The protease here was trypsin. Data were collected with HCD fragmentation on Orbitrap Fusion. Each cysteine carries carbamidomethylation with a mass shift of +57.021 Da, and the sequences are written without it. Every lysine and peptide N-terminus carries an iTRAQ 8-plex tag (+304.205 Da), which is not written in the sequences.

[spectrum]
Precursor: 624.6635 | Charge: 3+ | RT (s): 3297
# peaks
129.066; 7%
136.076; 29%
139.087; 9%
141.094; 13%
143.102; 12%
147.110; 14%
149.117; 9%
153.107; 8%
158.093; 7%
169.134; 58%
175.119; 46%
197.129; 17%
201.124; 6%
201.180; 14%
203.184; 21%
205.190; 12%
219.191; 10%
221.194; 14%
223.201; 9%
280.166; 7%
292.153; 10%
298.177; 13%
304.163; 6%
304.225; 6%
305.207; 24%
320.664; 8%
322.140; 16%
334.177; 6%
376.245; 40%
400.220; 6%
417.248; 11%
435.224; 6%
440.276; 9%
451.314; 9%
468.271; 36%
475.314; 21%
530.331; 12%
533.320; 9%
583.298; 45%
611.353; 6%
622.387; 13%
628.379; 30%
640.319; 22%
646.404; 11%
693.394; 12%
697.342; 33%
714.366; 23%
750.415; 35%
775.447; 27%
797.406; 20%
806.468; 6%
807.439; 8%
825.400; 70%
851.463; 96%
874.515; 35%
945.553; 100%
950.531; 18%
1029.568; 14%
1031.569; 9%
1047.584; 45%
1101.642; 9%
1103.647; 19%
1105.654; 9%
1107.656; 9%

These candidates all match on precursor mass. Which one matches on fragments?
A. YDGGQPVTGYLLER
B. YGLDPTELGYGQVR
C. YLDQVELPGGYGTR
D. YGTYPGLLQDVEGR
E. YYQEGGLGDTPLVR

Final answer: A, YDGGQPVTGYLLER. Counting the matched b and y ions gives 14 for A, 2 for B, 2 for C, 2 for D and 2 for E.

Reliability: 99%
Labelled peaks: 136.076 immonium Y | 158.093 y1-NH3 | 169.134 PV-CO internal | 175.119 y1 | 197.129 PV internal | 201.124 VT internal | 280.166 PVT-H2O internal | 298.177 PVT internal | 304.163 y2 | 322.140 TGY internal | 334.177 GYL internal | 400.220 y3-NH3 | 417.248 y3 | 435.224 TGYL internal | 440.276 a1 | 468.271 b1 | 530.331 y4 | 583.298 b2 | 640.319 b3 | 693.394 y5 | 697.342 b4 | 750.415 y6 | 797.406 a5 | 825.400 b5 | 851.463 y7 | 950.531 y8 | 1029.568 y9-H2O | 1047.584 y9